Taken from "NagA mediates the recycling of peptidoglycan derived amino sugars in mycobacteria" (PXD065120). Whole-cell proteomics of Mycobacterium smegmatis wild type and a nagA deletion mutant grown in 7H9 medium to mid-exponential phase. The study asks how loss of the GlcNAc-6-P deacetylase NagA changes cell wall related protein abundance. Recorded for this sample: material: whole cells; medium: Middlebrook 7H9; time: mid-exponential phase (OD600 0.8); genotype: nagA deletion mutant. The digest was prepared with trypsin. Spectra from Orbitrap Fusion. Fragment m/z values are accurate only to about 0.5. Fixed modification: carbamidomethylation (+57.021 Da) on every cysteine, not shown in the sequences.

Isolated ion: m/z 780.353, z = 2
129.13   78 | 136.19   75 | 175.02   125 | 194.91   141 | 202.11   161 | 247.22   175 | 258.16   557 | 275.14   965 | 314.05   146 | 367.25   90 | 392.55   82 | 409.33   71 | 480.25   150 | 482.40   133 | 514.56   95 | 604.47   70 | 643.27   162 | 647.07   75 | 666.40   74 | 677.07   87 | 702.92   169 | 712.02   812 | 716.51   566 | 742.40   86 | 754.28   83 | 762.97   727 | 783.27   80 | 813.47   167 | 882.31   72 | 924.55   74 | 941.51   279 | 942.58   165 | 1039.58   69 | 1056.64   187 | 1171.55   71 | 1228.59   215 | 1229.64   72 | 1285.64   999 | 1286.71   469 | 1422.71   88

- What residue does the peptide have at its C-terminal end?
  R (arginine).

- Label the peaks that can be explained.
  136.19 imm(Y); 175.02 y1+; 247.22 a2+; 275.14 b2+; 314.05 b3-H2O+; 409.33 y3+; 480.25 y4+; 643.27 y5+ or y12++; 702.92 y13-H2O++; 712.02 y13++; 742.40 y6+; 813.47 y7+; 924.55 y8-NH3+; 941.51 y8+; 942.58 y8+ isotope; 1039.58 y9-NH3+; 1056.64 y9+; 1171.55 y10+; 1228.59 y11+; 1229.64 y11+ isotope; 1285.64 y12+; 1286.71 y12+ isotope; 1422.71 y13+

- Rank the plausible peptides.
  HHGGDDQAVYAYAR
Est. probability: 0.99

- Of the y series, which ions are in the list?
  y1, y3, y4, y6, y7, y8, y9, y10, y11, y12 and y13.

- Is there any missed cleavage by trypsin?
  Zero.

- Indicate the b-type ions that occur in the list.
  b2.